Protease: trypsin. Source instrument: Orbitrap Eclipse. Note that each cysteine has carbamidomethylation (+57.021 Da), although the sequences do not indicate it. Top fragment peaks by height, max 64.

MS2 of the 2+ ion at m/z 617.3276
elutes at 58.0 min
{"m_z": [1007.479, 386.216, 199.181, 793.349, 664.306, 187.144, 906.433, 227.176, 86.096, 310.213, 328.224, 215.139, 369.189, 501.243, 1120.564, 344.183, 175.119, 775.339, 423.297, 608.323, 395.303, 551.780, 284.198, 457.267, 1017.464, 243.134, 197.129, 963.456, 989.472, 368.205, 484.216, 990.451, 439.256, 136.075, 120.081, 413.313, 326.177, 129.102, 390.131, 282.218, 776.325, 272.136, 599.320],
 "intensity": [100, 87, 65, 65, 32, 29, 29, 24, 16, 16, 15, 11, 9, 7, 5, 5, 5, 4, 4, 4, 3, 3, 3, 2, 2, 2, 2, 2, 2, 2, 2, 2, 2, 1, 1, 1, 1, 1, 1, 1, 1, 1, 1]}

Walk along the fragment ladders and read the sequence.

Precursor at m/z 617.3276 and 2+, hence neutral mass 1232.641 Da.

y series (read from the C-terminus; start 19.018, water plus a proton):
y1 175.119: +156.101 = R
y3 386.216: +211.097 = a gap (could be N + P, in either order)
y4 501.243: +115.027 = D
y5 664.306: +163.063 = Y
y6 793.349: +129.043 = E
y7 906.433: +113.084 = L/I
y8 1007.479: +101.046 = T
y9 1120.564: +113.085 = L/I
Difference between MH+ and the last y ion: 113.08 = L/I

Take a proton (1.007) as the start and read the b series from the N-terminus:
b2 227.176: +226.169 = possibly L/I + L/I
b3 328.224: +101.048 = T

From these steps alone: LLTLEYD(211.097 Da)R. Mass does not tell L from I, so L stands for either.

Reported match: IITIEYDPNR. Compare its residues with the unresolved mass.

PN accounts for the 211.097 gap (calc. 211.096).
Peptide mass: 1232.640 Da (calculated).

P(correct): 99%
Annotated peaks: 86.10 is imm. L/I | 136.08 is imm. Y | 175.12 is y1+ | 187.14 is int IT-CO | 197.13 is int IT-H2O | 199.18 is a2+ | 215.14 is int IT | 227.18 is b2+ | 243.13 is int IE | 272.14 is y2-NH3+ | 310.21 is b3-H2O+ | 328.22 is b3+ | 344.18 is int TIE | 368.21 is y3-H2O+ | 369.19 is y3-NH3+ | 386.22 is y3+ | 423.30 is b4-H2O+ | 457.27 is int ITIE | 484.22 is y4-NH3+ | 501.24 is y4+ | 551.78 is y9-H2O++ | 608.32 is prec-H2O++ | 664.31 is y5+ | 775.34 is y6-H2O+ | 776.33 is y6-NH3+ | 793.35 is y6+ | 906.43 is y7+ | 989.47 is y8-H2O+ | 990.45 is y8-NH3+ | 1007.48 is y8+ | 1120.56 is y9+